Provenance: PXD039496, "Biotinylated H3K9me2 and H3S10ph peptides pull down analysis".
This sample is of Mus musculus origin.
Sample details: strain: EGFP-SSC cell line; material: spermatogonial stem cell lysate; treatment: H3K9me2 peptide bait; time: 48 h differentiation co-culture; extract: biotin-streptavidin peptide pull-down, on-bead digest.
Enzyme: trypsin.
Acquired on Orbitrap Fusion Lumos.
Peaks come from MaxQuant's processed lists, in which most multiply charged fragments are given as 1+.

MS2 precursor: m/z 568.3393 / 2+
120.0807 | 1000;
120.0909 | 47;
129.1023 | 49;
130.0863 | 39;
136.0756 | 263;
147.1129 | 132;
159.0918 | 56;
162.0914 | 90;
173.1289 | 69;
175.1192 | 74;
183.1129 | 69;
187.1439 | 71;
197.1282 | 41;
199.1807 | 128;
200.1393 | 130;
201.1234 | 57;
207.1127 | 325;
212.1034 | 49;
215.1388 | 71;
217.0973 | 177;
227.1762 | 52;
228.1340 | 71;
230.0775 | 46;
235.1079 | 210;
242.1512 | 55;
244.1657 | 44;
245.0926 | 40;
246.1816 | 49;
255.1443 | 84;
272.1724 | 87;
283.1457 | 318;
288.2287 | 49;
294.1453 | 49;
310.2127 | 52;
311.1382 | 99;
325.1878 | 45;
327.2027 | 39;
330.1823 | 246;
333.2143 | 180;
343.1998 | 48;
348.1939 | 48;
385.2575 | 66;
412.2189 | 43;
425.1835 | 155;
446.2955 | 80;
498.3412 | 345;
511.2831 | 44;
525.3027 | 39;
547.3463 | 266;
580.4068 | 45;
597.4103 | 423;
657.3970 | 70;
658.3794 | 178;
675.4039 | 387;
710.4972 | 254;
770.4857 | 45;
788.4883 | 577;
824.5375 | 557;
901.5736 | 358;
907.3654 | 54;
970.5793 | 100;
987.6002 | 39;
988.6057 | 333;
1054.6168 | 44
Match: FSLLQTLSVK (high)
Mass error: -0.7 ppm; Taxon: Mus musculus
Ion assignments: 147.1129 is y1, 246.1816 is y2, 333.2143 is y3, 446.2955 is y4, 547.3463 is y5, 675.4039 is y6, 788.4883 is y7, 901.5736 is y8, 988.6057 is y9, 235.1079 is b2, 348.1939 is b3, 129.1023 is y1-H2O, 130.0863 is y1-NH3, 657.3970 is y6-H2O, 658.3794 is y6-NH3, 770.4857 is y7-H2O, 217.0973 is b2-H2O, 330.1823 is b3-H2O, 207.1127 is a2, 173.1289 is internal SL-CO, 183.1129 is internal SL-H2O, 187.1439 is internal TL-CO, 197.1282 is internal TL-H2O, 199.1807 is internal LL-CO, 201.1234 is internal SL, 215.1388 is internal TL, 227.1762 is internal LL, 242.1512 is internal LQ, 325.1878 is internal LQT-H2O, 343.1998 is internal LQT, 120.0807 is Imm-F